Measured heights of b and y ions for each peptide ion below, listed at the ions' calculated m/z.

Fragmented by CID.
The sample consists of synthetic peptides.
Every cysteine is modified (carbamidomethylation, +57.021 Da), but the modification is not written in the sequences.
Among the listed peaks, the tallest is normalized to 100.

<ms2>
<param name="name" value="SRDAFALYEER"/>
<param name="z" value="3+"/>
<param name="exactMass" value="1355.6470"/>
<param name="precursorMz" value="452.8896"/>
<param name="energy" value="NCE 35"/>
<mz_array>175.1190 289.1401 298.6374 304.1616 324.6586 355.1794 359.1674 381.2007 390.6980 430.2045 433.2041 462.7323 527.2536 557.2642 577.2729 591.7749 596.2675 635.3148 648.3100 709.3515 761.3940 780.3887</mz_array>
<intensity_array>1 2 41 9 14 40 1 100 11 3 45 20 10 5 9 2 98 2 40 12 24 2</intensity_array>
<label>"y(1)" "b(5) 2+" "y(4) 2+" "y(2)" "b(6) 2+" "y(5) 2+" "b(3)" "b(7) 2+" "y(6) 2+" "b(4)" "y(3)" "b(8) 2+" "b(9) 2+" "y(9) 2+" "b(5)" "b(10) 2+" "y(4)" "y(10) 2+" "b(6)" "y(5)" "b(7)" "y(6)"</label>
</ms2>

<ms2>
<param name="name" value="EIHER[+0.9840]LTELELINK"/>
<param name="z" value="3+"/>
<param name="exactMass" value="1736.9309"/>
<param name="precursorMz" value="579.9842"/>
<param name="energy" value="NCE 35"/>
<mz_array>243.1339 244.1656 261.1557 308.6869 365.2289 374.2398 380.1928 390.2060 429.7502 440.7298 480.2740 487.3239 505.2511 509.2354 536.8160 561.7931 615.3586 616.3665 626.3144 666.3206 682.8564 729.4505 739.3985 748.4094 779.4046 796.4199 858.4931 880.4523 959.5408 1009.4949 1072.6249 1122.5790 1251.6216 1364.7056</mz_array>
<intensity_array>8 6 28 2 21 53 1 7 9 18 36 86 42 2 8 56 1 100 60 7 89 76 53 2 24 34 46 12 19 21 1 3 4 2</intensity_array>
<label>"b(2)" "y(4) 2+" "y(2)" "y(5) 2+" "y(6) 2+" "y(3)" "b(3)" "b(6) 2+" "y(7) 2+" "b(7) 2+" "y(8) 2+" "y(4)" "b(8) 2+" "b(4)" "y(9) 2+" "b(9) 2+" "y(10) 2+" "y(5)" "b(10) 2+" "b(5)" "b(11) 2+" "y(6)" "b(12) 2+" "y(12) 2+" "b(6)" "b(13) 2+" "y(7)" "b(7)" "y(8)" "b(8)" "y(9)" "b(9)" "b(10)" "b(11)"</label>
</ms2>

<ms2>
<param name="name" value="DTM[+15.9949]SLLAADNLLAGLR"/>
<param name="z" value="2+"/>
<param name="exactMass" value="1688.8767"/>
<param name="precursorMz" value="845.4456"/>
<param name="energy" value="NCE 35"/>
<mz_array>288.2030 345.2245 416.2616 436.2534 451.1493 529.3456 564.2334 642.4297 677.3174 737.4083 748.3546 756.4727 787.9322 819.3917 871.4996 934.4186 942.5367 1013.5738 1048.4615 1126.6578 1161.5457 1239.7419 1274.6296 1326.7739 1345.6667 1402.6882 1515.7723</mz_array>
<intensity_array>9 66 87 2 4 49 25 18 54 9 70 27 7 53 70 11 80 100 2 65 37 6 65 6 63 11 21</intensity_array>
<label>"y(2)" "y(3)" "y(4)" "y(8) 2+" "b(4)" "y(5)" "b(5)" "y(6)" "b(6)" "y(14) 2+" "b(7)" "y(7)" "y(15) 2+" "b(8)" "y(8)" "b(9)" "y(9)" "y(10)" "b(10)" "y(11)" "b(11)" "y(12)" "b(12)" "y(13)" "b(13)" "b(14)" "b(15)"</label>
</ms2>

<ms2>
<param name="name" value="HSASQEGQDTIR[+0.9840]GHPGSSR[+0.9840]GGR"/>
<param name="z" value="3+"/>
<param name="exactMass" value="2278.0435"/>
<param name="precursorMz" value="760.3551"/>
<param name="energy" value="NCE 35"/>
<mz_array>225.0982 289.1619 296.1353 383.1674 387.6963 446.2470 456.2257 484.7365 511.2259 521.2152 533.2791 563.2791 577.7573 620.3110 640.2686 656.2998 670.3449 677.3325 684.8105 697.2900 727.8584 753.3400 774.3853 801.8664 820.3984 825.3486 830.3771 884.9197 911.4442 917.4092 940.3755 948.9490 968.4656 992.4650 995.9517 1024.4624 1027.9835 1041.4232 1052.9731 1071.4995 1125.5508 1154.5072 1238.6349 1311.5924 1368.6139 1505.6727</mz_array>
<intensity_array>8 13 3 2 9 2 7 72 8 11 2 5 6 3 19 2 23 4 4 10 12 7 100 2 21 6 2 6 12 2 25 10 58 9 2 9 64 27 3 31 4 16 1 4 4 2</intensity_array>
<label>"b(2)" "y(3)" "b(3)" "b(4)" "y(8) 2+" "y(4)" "y(9) 2+" "y(10) 2+" "b(5)" "b(10) 2+" "y(5)" "y(11) 2+" "b(11) 2+" "y(6)" "b(6)" "b(12) 2+" "y(13) 2+" "y(7)" "b(13) 2+" "b(7)" "y(14) 2+" "b(14) 2+" "y(8)" "b(15) 2+" "y(16) 2+" "b(8)" "b(16) 2+" "y(17) 2+" "y(9)" "b(18) 2+" "b(9)" "y(18) 2+" "y(10)" "y(19) 2+" "b(19) 2+" "b(20) 2+" "y(20) 2+" "b(10)" "b(21) 2+" "y(21) 2+" "y(11)" "b(11)" "y(12)" "b(12)" "b(13)" "b(14)"</label>
</ms2>

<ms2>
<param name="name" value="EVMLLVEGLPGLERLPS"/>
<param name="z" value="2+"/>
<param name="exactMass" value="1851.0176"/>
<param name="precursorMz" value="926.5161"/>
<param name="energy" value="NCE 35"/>
<mz_array>316.1867 472.2878 473.2428 586.3269 601.3304 685.3953 714.4145 768.9263 771.4359 812.4606 814.4379 825.4684 868.4887 871.4594 873.9948 981.5728 984.5435 1038.5942 1081.5962 1138.6177 1167.6368 1251.7018 1266.7052 1379.7893 1380.7443 1536.8455 1649.9294</mz_array>
<intensity_array>3 3 2 8 6 12 5 12 6 7 13 31 100 14 4 8 65 26 4 8 14 1 11 3 9 4 32</intensity_array>
<label>"y(3)" "y(4)" "b(4)" "b(5)" "y(5)" "b(6)" "y(6)" "b(14) 2+" "y(7)" "y(15) 2+" "b(7)" "b(15) 2+" "y(8)" "b(8)" "b(16) 2+" "y(9)" "b(9)" "y(10)" "b(10)" "b(11)" "y(11)" "b(12)" "y(12)" "y(13)" "b(13)" "b(14)" "b(15)"</label>
</ms2>